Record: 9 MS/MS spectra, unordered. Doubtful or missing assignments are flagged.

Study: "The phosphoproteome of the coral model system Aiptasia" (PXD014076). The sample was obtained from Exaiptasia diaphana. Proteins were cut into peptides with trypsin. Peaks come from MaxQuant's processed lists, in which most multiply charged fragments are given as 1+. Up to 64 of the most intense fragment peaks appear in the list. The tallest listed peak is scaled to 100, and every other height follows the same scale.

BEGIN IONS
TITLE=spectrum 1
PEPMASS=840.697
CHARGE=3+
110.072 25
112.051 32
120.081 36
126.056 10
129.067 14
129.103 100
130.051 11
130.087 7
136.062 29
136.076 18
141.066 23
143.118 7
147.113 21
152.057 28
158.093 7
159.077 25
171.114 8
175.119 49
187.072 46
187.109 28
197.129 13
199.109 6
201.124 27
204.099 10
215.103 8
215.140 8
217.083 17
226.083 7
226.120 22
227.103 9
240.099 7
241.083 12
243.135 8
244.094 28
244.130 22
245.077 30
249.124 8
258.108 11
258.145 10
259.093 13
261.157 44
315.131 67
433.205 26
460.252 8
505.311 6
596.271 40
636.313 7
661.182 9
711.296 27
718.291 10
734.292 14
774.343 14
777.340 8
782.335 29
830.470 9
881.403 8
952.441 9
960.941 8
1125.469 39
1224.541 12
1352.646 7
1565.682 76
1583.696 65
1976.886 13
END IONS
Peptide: ADQLGS(+79.97)NSSLDKVDEVADYGDNK (prob. 50%) / ADQLGSNSS(+79.97)LDKVDEVADYGDNK (prob. 25%) / ADQLGSNS(+79.97)SLDKVDEVADYGDNK (prob. 25%)
Peak labels (best match): 129.103 is y1-H2O | 130.087 is y1-NH3 | 136.076 is imm. Y | 147.113 is y1 | 159.077 is a2 | 187.072 is b2 | 244.130 is y2-NH3 | 261.157 is y2 | 315.131 is b3 | 433.205 is y4 | 596.271 is y5 | 711.296 is y6 | 782.335 is y7 | 881.403 is y8 | 1125.469 is y10 | 1224.541 is y11 | 1352.646 is y12

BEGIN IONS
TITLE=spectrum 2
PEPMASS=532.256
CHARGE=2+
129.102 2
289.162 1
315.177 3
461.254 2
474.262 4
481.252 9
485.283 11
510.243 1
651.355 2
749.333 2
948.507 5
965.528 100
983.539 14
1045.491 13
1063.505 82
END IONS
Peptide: RGTPS(+79.97)PVGGR (prob. 90%)
Cleavages seen: 3 of 9
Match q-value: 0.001
Stretches of unproven order: R1-T3, P4-S5, P6-V7, G8-R10
Peak labels: 289.162 is y3 | 315.177 is b3 | 481.252 is b5-H3PO4 | 485.283 is y5 | 651.355 is y7-H3PO4 | 749.333 is y7 | 1063.505 is parent

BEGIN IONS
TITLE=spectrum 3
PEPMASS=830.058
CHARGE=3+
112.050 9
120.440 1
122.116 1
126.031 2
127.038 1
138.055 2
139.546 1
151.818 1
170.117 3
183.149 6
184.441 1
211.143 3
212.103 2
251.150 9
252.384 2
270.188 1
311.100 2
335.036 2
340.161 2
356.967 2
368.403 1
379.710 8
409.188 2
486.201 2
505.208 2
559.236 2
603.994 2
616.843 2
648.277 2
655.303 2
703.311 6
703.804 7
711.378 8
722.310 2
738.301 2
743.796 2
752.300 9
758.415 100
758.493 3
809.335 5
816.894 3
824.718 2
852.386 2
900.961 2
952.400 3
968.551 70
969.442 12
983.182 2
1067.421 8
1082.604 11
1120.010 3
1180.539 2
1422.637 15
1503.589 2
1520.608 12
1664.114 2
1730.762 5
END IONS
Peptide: LHS(+79.97)GKSFDDPNQNPIPLNTASR (prob. 50%) / LHSGKS(+79.97)FDDPNQNPIPLNTASR (prob. 40%)
Peak labels (best match): 183.149 is int PI-CO | 211.143 is int PI | 212.103 is int PN | 251.150 is b2 | 340.161 is int PNQ | 379.710 is y7²⁺ | 711.378 is y13²⁺ | 752.300 is b13-NH3²⁺ | 758.415 is y7 | 809.335 is b14²⁺ | 816.894 is b15-H3PO4²⁺ | 952.400 is b8 | 968.551 is y9 | 969.442 is b9-H3PO4 | 1067.421 is b9 | 1082.604 is y10 | 1180.539 is b11-H3PO4 | 1422.637 is b13-H3PO4 | 1503.589 is b13-NH3 | 1520.608 is b13 | 1730.762 is b15

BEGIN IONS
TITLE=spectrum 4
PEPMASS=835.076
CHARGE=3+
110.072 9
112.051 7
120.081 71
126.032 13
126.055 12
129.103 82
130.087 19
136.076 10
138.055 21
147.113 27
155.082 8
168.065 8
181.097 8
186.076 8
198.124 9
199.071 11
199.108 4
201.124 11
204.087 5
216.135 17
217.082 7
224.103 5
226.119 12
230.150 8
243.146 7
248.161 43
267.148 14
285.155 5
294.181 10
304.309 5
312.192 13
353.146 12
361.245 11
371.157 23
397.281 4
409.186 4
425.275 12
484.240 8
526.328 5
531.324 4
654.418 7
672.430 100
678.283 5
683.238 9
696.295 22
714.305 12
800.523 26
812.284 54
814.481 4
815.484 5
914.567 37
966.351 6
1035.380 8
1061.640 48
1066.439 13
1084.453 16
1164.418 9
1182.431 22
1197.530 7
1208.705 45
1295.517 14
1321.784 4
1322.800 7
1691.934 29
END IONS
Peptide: KSS(+79.97)GQDEPGSELFFNKPTLLTK (prob. 95%)
Cleavages seen: 13 of 21
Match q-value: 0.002
Stretches of unproven order: K1-S2, S3-D6, P8-G9, S10-E11, P17-L19
Peak labels: 120.081 is imm. F | 129.103 is y1-H2O | 130.087 is y1-NH3 | 147.113 is y1 | 155.082 is int PG | 198.124 is b2-H2O | 199.071 is int SE-H2O | 199.108 is b2-NH3 | 216.135 is b2 | 217.082 is int SE | 230.150 is y2-H2O | 243.146 is int NK | 248.161 is y2 | 285.155 is b3-H3PO4 | 294.181 is int PTL-H2O | 312.192 is int PTL | 361.245 is y3 | 371.157 is int EPGS | 409.186 is int FFN | 425.275 is int PTLL | 484.240 is int PGSEL | 526.328 is int PTLLT | 531.324 is y9²⁺ | 654.418 is y6-H2O | 672.430 is y6 | 683.238 is b6 | 714.305 is b7-H3PO4 | 800.523 is y7 | 812.284 is b7 | 914.567 is y8 | 966.351 is b9 | 1035.380 is b10-H2O | 1061.640 is y9 | 1084.453 is b11-H3PO4 | 1164.418 is b11-H2O | 1182.431 is b11 | 1197.530 is b12-H3PO4 | 1208.705 is y10 | 1295.517 is b12 | 1321.784 is y11 | 1691.934 is y15

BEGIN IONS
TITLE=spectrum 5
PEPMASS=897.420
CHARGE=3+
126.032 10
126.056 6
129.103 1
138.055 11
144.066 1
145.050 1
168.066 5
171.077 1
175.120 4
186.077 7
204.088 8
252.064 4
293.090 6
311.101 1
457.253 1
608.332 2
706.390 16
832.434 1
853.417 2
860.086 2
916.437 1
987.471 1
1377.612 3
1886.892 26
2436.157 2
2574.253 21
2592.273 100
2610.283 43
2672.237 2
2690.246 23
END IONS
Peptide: RAEVTETEASTSDNIRGS(+79.97)PYAISR (prob. 90%)
Cleavages seen: 5 of 23
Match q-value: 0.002
Stretches of unproven order: R1-E8, S10-D13, N14-S18, P19-S23
Peak labels: 175.120 is y1 | 608.332 is y11-H3PO4²⁺ | 706.390 is y6 | 832.434 is y8-H3PO4 | 916.437 is b8 | 987.471 is b9 | 1377.612 is b13 | 1886.892 is b18-H3PO4 | 2436.157 is y23-H3PO4 | 2690.246 is parent

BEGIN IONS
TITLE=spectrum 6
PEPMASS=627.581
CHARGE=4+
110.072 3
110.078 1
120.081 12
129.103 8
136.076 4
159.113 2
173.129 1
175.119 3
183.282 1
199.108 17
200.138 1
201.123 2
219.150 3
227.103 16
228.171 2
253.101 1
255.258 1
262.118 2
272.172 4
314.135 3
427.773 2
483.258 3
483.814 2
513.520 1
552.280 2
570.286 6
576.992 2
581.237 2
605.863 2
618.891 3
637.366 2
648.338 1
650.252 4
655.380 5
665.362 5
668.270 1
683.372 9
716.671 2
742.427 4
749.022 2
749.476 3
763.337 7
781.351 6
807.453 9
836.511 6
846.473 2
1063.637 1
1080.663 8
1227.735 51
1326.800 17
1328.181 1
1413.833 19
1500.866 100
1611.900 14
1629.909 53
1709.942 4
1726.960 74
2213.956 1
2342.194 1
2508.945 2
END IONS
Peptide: KVS(+79.97)ADSIPESSVFNISPLRKPR (prob. 98%)
Cleavages seen: 13 of 21
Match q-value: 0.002
Stretches of unproven order: K1-V2, S3-D5, I15-K20
Peak labels: 120.081 is imm. F | 173.129 is int SI-CO | 175.119 is y1 | 199.108 is int PE-CO | 201.123 is int SI | 227.103 is int PE | 228.171 is b2 | 262.118 is int FN | 272.172 is y2 | 314.135 is int PES | 483.258 is b5-H3PO4 | 483.814 is y8²⁺ | 570.286 is b6-H3PO4 | 581.237 is b5 | 605.863 is y10-NH3²⁺ | 650.252 is b6-H2O | 668.270 is b6 | 683.372 is b7-H3PO4 | 742.427 is y13-NH3²⁺ | 749.476 is y6-NH3 | 763.337 is b7-H2O | 781.351 is b7 | 836.511 is y7-NH3 | 1063.637 is y9-NH3 | 1080.663 is y9 | 1227.735 is y10 | 1326.800 is y11 | 1413.833 is y12 | 1500.866 is y13 | 1611.900 is y14-H2O | 1629.909 is y14 | 1709.942 is y15-NH3 | 1726.960 is y15

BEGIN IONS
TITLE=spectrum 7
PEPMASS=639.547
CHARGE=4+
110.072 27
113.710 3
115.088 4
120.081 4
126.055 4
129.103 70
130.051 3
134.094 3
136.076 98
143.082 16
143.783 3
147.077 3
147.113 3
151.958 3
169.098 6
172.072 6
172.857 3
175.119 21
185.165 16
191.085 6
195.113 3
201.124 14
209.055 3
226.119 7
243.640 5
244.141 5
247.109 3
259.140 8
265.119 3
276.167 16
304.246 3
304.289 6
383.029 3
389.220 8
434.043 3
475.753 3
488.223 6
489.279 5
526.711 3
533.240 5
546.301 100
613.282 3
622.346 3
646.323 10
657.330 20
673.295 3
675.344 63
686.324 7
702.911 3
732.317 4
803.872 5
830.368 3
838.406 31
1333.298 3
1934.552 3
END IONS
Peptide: SMKGELNDNEKDLDQYEGNVTR (prob. 90%)
Cleavages seen: 8 of 21
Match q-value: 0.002
Stretches of unproven order: S1-E5, N7-Q15, N19-V20
Peak labels: 136.076 is imm. Y | 172.072 is int GN | 175.119 is y1 | 191.085 is a2 | 201.124 is int VT | 259.140 is y2-NH3 | 276.167 is y2 | 489.279 is y4 | 533.240 is b5 | 546.301 is y5 | 646.323 is b6 | 657.330 is y6-H2O | 675.344 is y6 | 838.406 is y7

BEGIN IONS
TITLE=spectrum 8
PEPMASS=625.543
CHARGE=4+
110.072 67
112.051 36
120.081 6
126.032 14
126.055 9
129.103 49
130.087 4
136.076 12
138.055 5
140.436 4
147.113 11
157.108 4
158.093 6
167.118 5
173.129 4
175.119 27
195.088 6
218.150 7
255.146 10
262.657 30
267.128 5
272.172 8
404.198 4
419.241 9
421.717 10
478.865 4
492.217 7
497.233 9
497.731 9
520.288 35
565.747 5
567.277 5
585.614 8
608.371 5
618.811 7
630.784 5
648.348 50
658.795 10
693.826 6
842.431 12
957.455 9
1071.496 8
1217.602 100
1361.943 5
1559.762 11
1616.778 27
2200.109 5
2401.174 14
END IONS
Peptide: RRQT(+79.97)FSGSISDINDGHQTFPR (prob. 80%) / RRQTFSGS(+79.97)ISDINDGHQTFPR (prob. 10%) / RRQTFS(+79.97)GSISDINDGHQTFPR (prob. 10%)
Peak labels (best match): 110.072 is imm. H | 120.081 is imm. F | 157.108 is b2²⁺ | 158.093 is y1-NH3 | 175.119 is y1 | 195.088 is int GH | 255.146 is y2-NH3 | 262.657 is b4-H3PO4²⁺ | 272.172 is y2 | 419.241 is y3 | 421.717 is y7²⁺ | 520.288 is y4 | 648.348 is y5 | 693.826 is y12²⁺ | 842.431 is y7 | 957.455 is y8 | 1071.496 is y9 | 1217.602 is b11-H3PO4 | 1559.762 is b14-H3PO4 | 1616.778 is b15-H3PO4

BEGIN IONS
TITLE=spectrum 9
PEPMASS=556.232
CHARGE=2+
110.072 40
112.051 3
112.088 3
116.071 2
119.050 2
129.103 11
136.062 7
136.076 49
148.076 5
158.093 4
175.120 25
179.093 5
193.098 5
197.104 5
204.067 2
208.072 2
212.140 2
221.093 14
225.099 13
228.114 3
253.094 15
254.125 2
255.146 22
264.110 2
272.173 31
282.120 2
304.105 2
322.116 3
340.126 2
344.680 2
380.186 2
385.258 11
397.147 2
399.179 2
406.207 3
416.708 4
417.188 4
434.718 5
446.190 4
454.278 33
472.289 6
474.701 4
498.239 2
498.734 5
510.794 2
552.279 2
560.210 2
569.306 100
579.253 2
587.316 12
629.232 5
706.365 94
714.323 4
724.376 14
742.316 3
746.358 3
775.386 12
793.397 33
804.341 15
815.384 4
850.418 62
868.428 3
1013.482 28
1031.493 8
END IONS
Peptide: YGSHDS(+79.97)LPR (prob. 95%)
Cleavages seen: 7 of 8
Stretches of unproven order: H4-D5
Peak labels: 110.072 is imm. H | 112.088 is imm. R-NH3 | 136.076 is imm. Y | 158.093 is y1-NH3 | 175.120 is y1 | 193.098 is a2 | 197.104 is int SH-CO | 221.093 is b2 | 225.099 is int SH | 253.094 is int HD | 255.146 is y2-NH3 | 264.110 is int GSH-H2O | 272.173 is y2 | 282.120 is int GSH | 322.116 is int SHD-H2O | 340.126 is int SHD | 385.258 is y3 | 397.147 is int GSHD | 446.190 is y7²⁺ | 454.278 is y4-H3PO4 | 474.701 is y8²⁺ | 560.210 is b5 | 569.306 is y5-H3PO4 | 629.232 is b6-H3PO4 | 706.365 is y6-H3PO4 | 742.316 is b7-H3PO4 | 793.397 is y7-H3PO4 | 804.341 is y6 | 850.418 is y8-H3PO4